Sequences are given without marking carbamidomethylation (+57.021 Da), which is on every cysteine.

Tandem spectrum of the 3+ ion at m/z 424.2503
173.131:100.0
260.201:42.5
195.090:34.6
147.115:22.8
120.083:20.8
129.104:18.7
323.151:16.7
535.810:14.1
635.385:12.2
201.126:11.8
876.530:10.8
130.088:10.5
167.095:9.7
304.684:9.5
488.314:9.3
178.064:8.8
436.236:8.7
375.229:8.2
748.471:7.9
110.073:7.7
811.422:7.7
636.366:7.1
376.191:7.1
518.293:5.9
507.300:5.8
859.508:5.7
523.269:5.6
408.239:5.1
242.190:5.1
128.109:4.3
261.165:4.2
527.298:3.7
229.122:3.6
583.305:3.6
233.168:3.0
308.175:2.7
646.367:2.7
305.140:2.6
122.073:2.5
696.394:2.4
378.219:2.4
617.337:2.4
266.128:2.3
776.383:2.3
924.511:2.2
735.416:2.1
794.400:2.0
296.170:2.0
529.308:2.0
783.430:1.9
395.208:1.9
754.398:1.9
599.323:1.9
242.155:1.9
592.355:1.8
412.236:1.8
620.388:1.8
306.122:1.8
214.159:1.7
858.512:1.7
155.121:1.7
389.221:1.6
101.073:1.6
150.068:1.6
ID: SLGHQIFLDLK
Posterior probability: 0.99
Modified residues: none
Molecular formula: C59H95N15O16
Precursor error: +16.5 ppm
Intensity explained: 82%
Cleavages seen: 10 of 10
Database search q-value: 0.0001
Neutral mass: 1269.729 Da
Explained peaks:
* 147.115 = y1
* 260.201 = y2
* 375.229 = y3
* 488.314 = y4
* 635.385 = y5
* 748.471 = y6
* 876.530 = y7
* 507.300 = y8 2+
* 535.810 = y9 2+
* 592.355 = y10 2+
* 201.126 = b2
* 395.208 = b4
* 523.269 = b5
* 783.430 = b7
* 129.104 = y1-H2O
* 130.088 = y1-NH3
* 242.190 = y2-H2O
* 858.512 = y7-H2O
* 859.508 = y7-NH3
* 527.298 = y9-NH3 2+
* 173.131 = a2
* 167.095 = internal GH-CO
* 195.090 = internal GH
* 214.159 = internal QI-CO
* 229.122 = internal LD
* 233.168 = internal IF-CO
* 242.155 = internal QI
* 261.165 = internal IF
* 266.128 = internal HQ
* 308.175 = internal LGH
* 323.151 = internal GHQ
* 376.191 = internal FLD
* 389.221 = internal QIF
* 436.236 = internal LGHQ
* 101.073 = Q immonium
* 110.073 = H immonium
* 120.083 = F immonium

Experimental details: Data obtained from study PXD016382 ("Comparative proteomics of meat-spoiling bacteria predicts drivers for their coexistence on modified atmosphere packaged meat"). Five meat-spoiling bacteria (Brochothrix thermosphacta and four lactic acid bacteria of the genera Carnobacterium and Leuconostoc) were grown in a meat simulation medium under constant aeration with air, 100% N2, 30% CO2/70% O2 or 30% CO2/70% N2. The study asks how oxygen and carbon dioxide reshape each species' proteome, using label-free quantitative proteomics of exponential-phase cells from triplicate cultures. Sample details: material: bacterial cells; medium: meat simulation medium; time: exponential growth phase. The peptides result from digestion with trypsin. The spectra come from Q Exactive HF-X, and fragmentation was by HCD.